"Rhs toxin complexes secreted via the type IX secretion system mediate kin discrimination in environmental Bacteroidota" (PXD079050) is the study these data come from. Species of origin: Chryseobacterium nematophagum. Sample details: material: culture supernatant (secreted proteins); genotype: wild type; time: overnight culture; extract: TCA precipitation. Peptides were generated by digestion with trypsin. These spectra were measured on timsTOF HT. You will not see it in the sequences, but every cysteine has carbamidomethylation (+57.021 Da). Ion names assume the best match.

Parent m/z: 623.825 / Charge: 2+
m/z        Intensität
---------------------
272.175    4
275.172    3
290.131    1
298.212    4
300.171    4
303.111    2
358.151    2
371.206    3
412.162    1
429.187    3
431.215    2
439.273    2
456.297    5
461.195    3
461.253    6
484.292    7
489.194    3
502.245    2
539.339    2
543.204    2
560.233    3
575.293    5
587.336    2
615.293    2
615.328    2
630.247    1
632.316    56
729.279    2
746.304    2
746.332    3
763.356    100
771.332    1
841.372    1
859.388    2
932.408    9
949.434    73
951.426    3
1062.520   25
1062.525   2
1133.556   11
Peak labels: 272.175 int. LW-CO, 275.172 y3, 298.212 b3, 300.171 int. LW, 303.111 int. MGN, 358.151 int. GNW, 371.206 int. ALW, 429.187 int. GNWA, 456.297 a4, 461.253 y4, 484.292 b4, 489.194 int. WMGN, 502.245 int. ALWM, 575.293 y5, 587.336 a5, 615.293 y6-NH3, 615.328 b5, 632.316 y6, 746.332 y7-NH3, 763.356 y7, 932.408 y8-NH3, 949.434 y8, 1062.520 y9, 1133.556 y10
Best hit: LALWMGNWAGK
Match confidence: secure
Other candidates: n/a
Mods: none; Monoisotopic mass: 1245.6328 Da; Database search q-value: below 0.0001